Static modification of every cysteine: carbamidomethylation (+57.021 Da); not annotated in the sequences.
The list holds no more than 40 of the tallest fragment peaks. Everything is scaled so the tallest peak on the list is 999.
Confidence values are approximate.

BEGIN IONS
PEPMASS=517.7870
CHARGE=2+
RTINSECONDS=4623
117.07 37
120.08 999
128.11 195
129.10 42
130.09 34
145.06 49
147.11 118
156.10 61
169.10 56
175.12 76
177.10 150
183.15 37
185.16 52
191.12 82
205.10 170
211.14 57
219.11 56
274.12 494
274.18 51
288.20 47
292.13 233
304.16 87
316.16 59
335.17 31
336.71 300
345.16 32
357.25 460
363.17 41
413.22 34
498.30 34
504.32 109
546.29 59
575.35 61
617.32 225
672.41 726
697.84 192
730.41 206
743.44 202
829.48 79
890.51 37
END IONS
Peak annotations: 147.11 (y1) | 357.25 (y3) | 504.32 (y4) | 575.35 (y5) | 672.41 (y6) | 336.71 (y6++) | 743.44 (y7) | 890.51 (y8) | 145.06 (b2) | 292.13 (b3) | 363.17 (b4) | 129.10 (y1-H2O) | 130.09 (y1-NH3) | 274.12 (b3-H2O) | 345.16 (b4-H2O) | 117.07 (a2) | 335.17 (a4) | 169.10 (AP internal) | 183.15 (PL-CO internal) | 191.12 (FA-CO internal) | 211.14 (PL internal) | 219.11 (FA internal) | 316.16 (FAP internal) | 413.22 (PAFP internal) | 120.08 (imm F)
Leading candidate: GSFAPAFPLK
Confidence: 0.99
Modifications: none
Elemental formula: C51H75N11O12
Explained intensity: 72%
Protein: 6-phosphogluconate dehydrogenase NADP-binding domain-containing protein (AXG93_2175s1280, A0A176W809)
Protein positions: 228-237
Taxon: Marchantia polymorpha
Neutral mass: 1033.559 Da
Stretches of unproven order: G1-S2, P8-L9
Probably mixed in: GFVLAEELR [z=2] - 175.12 (y1) | 205.10 (b2) | 288.20 (y2) | 304.16 (b3) | 546.29 (y4) | 617.32 (b6) | 730.41 (y6) | 829.48 (y7)

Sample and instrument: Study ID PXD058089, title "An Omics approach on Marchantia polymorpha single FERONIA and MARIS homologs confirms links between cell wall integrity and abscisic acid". The material is from Marchantia polymorpha. Sample conditions: run type: fraction series; material: thallus with rhizoids; pooled conditions: Tak-1, Tak-2, Mpfer-1, Mpmri-1; extract: strong cation exchange fractionation; fraction: SCX fraction 8. Proteolysis was carried out with trypsin. The mass spectrometer used was Q Exactive Plus, with HCD as the fragmentation method.